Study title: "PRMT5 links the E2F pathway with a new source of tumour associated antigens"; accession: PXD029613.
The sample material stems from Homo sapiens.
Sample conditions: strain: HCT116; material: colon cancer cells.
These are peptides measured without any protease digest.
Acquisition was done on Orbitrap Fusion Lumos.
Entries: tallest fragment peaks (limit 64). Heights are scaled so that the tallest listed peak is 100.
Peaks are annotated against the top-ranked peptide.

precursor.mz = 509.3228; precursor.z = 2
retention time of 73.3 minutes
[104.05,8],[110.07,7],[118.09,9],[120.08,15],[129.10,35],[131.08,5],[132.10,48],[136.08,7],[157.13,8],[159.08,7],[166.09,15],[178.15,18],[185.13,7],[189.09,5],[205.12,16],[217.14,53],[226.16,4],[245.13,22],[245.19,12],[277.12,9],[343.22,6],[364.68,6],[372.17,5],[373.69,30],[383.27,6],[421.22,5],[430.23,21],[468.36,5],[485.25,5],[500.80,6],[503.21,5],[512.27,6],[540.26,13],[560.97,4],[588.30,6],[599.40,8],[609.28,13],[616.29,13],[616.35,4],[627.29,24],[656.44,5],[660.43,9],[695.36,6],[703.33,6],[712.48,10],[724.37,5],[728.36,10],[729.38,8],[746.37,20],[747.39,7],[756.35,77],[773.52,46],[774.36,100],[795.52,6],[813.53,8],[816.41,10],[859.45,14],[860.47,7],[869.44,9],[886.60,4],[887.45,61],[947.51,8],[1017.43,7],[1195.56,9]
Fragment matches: 118.09 -> y1+ +V, 205.12 -> y2+ +S, 660.43 -> y6+, 773.52 -> y7+ +I, 886.60 -> y8+ +I, 245.13 -> b2+ +MI, 599.40 -> b5+ +IKL, 712.48 -> b6+ +I, 813.53 -> b7+ +T, 795.52 -> b7-H2O+, 217.14 -> a2+, 468.36 -> IIKL internal, 104.05 -> M immonium
Leading candidate: MIIKLITSV
Confidence: 0.99
Formula: C47H88N10O12S | Matched intensity: 21% | Backbone bonds with an ion: 7 of 8 | Source protein: Glycogen phosphorylase, liver form (PYGL, P06737) | Taxon: Homo sapiens | Observed mass: 1016.631 Da